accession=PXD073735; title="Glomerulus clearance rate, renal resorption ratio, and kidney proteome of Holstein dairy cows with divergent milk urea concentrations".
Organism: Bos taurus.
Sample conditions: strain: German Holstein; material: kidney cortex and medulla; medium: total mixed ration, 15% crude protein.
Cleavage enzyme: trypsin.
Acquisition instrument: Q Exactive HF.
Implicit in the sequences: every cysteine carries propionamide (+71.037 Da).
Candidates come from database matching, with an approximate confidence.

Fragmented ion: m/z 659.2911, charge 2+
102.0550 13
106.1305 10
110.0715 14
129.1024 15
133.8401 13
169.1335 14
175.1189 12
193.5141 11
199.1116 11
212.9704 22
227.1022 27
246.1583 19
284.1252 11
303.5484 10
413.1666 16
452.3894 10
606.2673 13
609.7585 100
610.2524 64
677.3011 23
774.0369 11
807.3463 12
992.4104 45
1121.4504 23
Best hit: VPEGEEACGEAR (0.99)
Mods: only the fixed ones
Theoretical neutral mass: 1316.5667 Da
Backbone bonds with an ion: 7 of 11
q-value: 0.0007
Source protein: Vasorin (VASN, A0AAF6DM61)
Observed mass: 1316.568 Da
Order not fixed by the main ion series: G4-E6, C8-E10
Peak annotations: 102.0550 = Imm-E; 169.1335 = a2; 175.1189 = y1; 227.1022 = internal PE; 246.1583 = y2; 284.1252 = internal PEG; 413.1666 = internal PEGE; 606.2673 = y5; 609.7585 = y11 2+; 677.3011 = y6; 992.4104 = y9; 1121.4504 = y10